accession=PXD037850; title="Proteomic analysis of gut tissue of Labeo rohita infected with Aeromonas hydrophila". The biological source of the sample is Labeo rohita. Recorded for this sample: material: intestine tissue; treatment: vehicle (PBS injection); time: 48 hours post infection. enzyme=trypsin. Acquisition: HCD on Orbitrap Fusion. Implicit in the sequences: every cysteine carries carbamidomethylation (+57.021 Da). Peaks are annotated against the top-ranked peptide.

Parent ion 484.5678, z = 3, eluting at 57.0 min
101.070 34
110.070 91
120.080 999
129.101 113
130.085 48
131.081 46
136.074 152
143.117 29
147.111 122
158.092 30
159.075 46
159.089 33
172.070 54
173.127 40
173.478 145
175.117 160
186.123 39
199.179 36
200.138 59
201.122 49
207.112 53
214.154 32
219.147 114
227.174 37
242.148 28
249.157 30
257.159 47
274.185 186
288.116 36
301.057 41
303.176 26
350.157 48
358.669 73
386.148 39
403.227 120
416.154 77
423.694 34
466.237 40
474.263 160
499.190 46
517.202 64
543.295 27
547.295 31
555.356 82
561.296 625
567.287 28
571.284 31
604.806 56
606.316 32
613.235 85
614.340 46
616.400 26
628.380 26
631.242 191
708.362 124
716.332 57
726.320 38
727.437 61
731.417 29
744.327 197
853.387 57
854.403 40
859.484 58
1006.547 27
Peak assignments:
| m/z | ion |
|---|---|
| 175.12 | y1 +R |
| 274.19 | y2 +V |
| 403.23 | y3 +E |
| 474.26 | y4 +A |
| 561.30 | y5 +S |
| 708.36 | y6 +F |
| 416.15 | b3 +DYH |
| 517.20 | b4 +T |
| 631.24 | b5 +N |
| 744.33 | b6 +L |
| 158.09 | y1-NH3 |
| 257.16 | y2-NH3 |
| 499.19 | b4-H2O |
| 613.24 | b5-H2O |
| 726.32 | b6-H2O |
| 716.33 | a6 |
| 131.08 | internal SA-CO |
| 159.08 | internal SA |
| 288.12 | internal SAE |
| 466.24 | internal HTNL |
| 110.07 | immonium H |
| 120.08 | immonium F |
| 136.07 | immonium Y |
Likeliest peptide: DYHTNLFSAEVR (firm)
PTMs: none | Formula: C64H94N18O21 | Mass error: -1.7 ppm | Explained intensity: 64% | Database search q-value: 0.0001